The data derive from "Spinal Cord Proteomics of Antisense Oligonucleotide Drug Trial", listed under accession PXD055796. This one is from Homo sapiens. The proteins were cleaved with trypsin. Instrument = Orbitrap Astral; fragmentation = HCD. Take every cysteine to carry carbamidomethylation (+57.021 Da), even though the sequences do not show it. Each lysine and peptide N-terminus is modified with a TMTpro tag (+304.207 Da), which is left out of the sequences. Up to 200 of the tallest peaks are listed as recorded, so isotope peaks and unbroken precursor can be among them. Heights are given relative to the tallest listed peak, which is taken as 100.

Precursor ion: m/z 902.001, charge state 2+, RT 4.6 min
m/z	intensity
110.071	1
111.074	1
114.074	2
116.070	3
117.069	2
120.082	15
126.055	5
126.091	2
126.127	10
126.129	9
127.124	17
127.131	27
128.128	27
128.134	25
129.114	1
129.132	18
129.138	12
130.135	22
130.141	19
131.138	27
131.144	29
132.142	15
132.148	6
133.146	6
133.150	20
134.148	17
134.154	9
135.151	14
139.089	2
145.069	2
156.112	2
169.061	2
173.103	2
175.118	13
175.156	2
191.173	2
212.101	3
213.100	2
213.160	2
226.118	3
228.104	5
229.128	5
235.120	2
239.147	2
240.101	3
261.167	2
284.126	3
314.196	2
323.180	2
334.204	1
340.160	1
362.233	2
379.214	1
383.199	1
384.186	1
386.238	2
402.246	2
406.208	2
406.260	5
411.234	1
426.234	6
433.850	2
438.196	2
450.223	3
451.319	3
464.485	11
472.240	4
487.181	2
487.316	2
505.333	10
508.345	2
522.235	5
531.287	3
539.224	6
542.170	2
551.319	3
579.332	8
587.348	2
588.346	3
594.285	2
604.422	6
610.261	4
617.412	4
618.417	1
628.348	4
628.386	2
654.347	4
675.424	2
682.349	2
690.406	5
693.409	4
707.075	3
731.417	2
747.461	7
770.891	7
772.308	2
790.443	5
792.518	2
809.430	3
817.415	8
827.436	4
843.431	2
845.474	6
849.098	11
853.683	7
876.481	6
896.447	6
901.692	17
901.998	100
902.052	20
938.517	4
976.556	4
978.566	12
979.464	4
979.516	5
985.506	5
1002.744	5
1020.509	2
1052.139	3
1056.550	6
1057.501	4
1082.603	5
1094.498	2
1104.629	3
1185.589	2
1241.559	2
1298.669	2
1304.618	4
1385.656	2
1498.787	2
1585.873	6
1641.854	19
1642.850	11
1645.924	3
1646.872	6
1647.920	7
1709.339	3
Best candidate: TVLEAGTQAPEGVAR 99%
Modified residues: only the fixed ones; Theoretical neutral mass: 1801.9859 Da; Protein: CDK5 regulatory subunit-associated protein 3 (CDK5RAP3, Q96JB5); Protein's organism: Homo sapiens; Precursor neutral mass: 1801.987 Da; Cleavage: one end was not made by the enzyme; Residues whose order the peaks leave open: G6-T7, G12-A14
What each peak is: reporter 126.127, reporter 126.129, reporter 127.124, reporter 127.131, reporter 128.128, reporter 128.134, immonium R 129.114, reporter 129.132, reporter 129.138, reporter 130.135, reporter 130.141, reporter 131.138, reporter 131.144, reporter 132.142, reporter 132.148, reporter 133.146, reporter 133.150, reporter 134.148, reporter 134.154, reporter 135.151, y1 175.118, y2-NH3 229.128, y4 402.246, b1 406.260, b2-H2O 487.316, b2 505.333, y5 531.287, y6 628.348, y7-NH3 682.349, b4 747.461, y8-H2O 809.430, y8 827.436, p++ 901.998, b7 976.556, y10 985.506, y11 1056.550, b8 1104.629, y12 1185.589, y13 1298.669